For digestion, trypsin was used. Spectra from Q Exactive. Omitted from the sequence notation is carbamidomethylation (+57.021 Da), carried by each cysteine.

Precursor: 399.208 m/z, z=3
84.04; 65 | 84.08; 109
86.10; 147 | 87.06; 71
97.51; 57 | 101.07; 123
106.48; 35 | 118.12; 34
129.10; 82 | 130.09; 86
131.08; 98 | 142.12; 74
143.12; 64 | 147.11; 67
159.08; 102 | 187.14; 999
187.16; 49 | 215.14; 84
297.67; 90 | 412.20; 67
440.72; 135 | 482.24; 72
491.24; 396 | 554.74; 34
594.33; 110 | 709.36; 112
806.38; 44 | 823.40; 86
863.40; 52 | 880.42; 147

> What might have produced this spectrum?
1. TITGNDGRFSK, 99%

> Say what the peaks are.
immonium K-NH3 at 84.08 | immonium L/I at 86.10 | immonium N at 87.06 | y1-H2O at 129.10 | y1-NH3 at 130.09 | TG-CO internal at 131.08 | y1 at 147.11 | TG internal at 159.08 | a2 at 187.14 | b2 at 215.14 | y5(2+) at 297.67 | y7(2+) at 412.20 | y8(2+) at 440.72 | y9-H2O(2+) at 482.24 | y9(2+) at 491.24 | y5 at 594.33 | y6 at 709.36 | y7-NH3 at 806.38 | y7 at 823.40 | y8-NH3 at 863.40 | y8 at 880.42

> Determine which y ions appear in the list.
y1, y5, y6, y7, y8 and y9.

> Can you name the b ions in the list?
b2.